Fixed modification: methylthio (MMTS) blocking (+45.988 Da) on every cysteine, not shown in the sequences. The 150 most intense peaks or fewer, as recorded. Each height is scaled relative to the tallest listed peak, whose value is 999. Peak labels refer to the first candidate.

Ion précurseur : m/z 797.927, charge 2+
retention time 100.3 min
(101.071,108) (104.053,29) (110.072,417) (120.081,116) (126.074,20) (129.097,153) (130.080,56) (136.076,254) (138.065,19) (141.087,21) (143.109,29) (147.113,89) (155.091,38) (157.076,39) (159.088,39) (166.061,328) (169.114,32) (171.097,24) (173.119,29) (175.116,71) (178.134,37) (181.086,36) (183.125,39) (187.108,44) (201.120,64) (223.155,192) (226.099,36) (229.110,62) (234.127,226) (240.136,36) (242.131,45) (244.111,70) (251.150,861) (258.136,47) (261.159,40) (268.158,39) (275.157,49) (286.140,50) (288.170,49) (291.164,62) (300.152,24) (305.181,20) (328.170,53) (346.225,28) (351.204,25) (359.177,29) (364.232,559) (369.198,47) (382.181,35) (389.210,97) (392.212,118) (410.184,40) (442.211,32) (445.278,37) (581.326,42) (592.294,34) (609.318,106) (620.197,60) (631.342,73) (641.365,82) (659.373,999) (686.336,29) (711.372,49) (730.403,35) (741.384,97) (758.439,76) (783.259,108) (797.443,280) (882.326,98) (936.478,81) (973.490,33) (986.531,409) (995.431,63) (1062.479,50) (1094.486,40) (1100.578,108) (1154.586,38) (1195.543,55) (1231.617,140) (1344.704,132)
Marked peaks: y1 +K = 147.113 | y3 +GS = 291.164 | y4 +T = 392.212 | y7 +PGL = 659.373 | y8 +V = 758.439 | y10 +PM = 986.531 | y11 +N = 1100.578 | y12 +M = 1231.617 | y13 +L = 1344.704 | y14^2+ +H = 741.384 | b2 +IH = 251.150 | b3 +L = 364.232 | b5 +MN = 609.318 | b8 +PMV = 936.478 | y7-H2O = 641.365 | b3-H2O = 346.225 | b5-NH3 = 592.294 | a2 = 223.155 | a5 = 581.326 | internal PMV = 328.170 | internal LMN = 359.177 | internal NPMV = 442.211 | Imm-M = 104.053 | Imm-H = 110.072
Proposed peptide: IHLMNPMVPGLTGSK
P(correct): 99%
Modifications: none
Molecular formula: C70H119N19O19S2
Theoretical neutral mass: 1593.8371 Da
Explained intensity: 56%
Residues whose order the peaks leave open: P6-M7, P9-L11, G13-S14
Likely interfering peptide: HFDCAYVYQNENEVGEGIQK, charge 3, m/z 797.01; its peaks: y4 = 445.278 | b5 = 620.197 | y6 = 631.342 | b6 = 783.259 | b7 = 882.326 | y9 = 973.490

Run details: Sample origin: Gallus gallus. Conditions of this sample: strain: specific-pathogen-free White Leghorn; material: spleen; time: 4 days post-infection. Digest: trypsin. Acquired on Q Exactive.